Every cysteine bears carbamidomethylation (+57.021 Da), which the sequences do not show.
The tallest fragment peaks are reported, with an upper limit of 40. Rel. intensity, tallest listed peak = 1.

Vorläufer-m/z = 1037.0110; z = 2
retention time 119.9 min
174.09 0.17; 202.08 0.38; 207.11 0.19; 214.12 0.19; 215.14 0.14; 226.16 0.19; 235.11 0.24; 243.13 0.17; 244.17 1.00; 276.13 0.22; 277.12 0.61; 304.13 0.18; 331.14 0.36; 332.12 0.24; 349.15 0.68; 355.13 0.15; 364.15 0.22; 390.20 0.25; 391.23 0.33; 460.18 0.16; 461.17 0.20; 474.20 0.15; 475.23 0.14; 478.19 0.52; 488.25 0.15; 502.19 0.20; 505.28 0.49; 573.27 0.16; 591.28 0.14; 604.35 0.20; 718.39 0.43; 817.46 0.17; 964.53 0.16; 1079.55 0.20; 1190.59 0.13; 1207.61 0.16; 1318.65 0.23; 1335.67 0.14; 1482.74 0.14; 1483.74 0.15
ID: NSFELFQQDFVNVNFPK (99%)
Explained intensity: 93%
Bond coverage: 14 of 16
Protein match: Uncharacterized protein (HMPREF0397_0071, D5RA36)
Location: 141-157
Protein's organism: Fusobacterium nucleatum
Order not fixed by the main ion series: N1-S2, P16-K17
Ions assigned:
- 244.17: y2
- 391.23: y3
- 505.28: y4
- 604.35: y5
- 718.39: y6
- 817.46: y7
- 964.53: y8
- 1079.55: y9
- 1207.61: y10
- 1335.67: y11
- 1482.74: y12
- 202.08: b2
- 349.15: b3
- 478.19: b4
- 591.28: b5
- 226.16: y2-H2O
- 488.25: y4-NH3
- 1190.59: y10-NH3
- 1318.65: y11-NH3
- 331.14: b3-H2O
- 332.12: b3-NH3
- 460.18: b4-H2O
- 461.17: b4-NH3
- 573.27: b5-H2O
- 174.09: a2
- 207.11: internal-SF-CO
- 214.12: internal-VN
- 215.14: internal-EL-CO
- 235.11: internal-SF
- 243.13: internal-EL
- 276.13: internal-FQ
- 277.12: internal-FE
- 364.15: internal-SFE
- 390.20: internal-FEL
- 475.23: internal-NVNF
- 1483.74: y12 isotope

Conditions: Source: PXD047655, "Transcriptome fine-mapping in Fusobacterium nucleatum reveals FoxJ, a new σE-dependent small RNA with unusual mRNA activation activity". organism=Fusobacterium nucleatum subsp. nucleatum ATCC 23726. The sample: strain: ATCC 23726; material: cells; genome: NZ_CP028109.1. The protein sample was treated with trypsin for digestion. MS2 spectra: HCD, acquired on Orbitrap Fusion.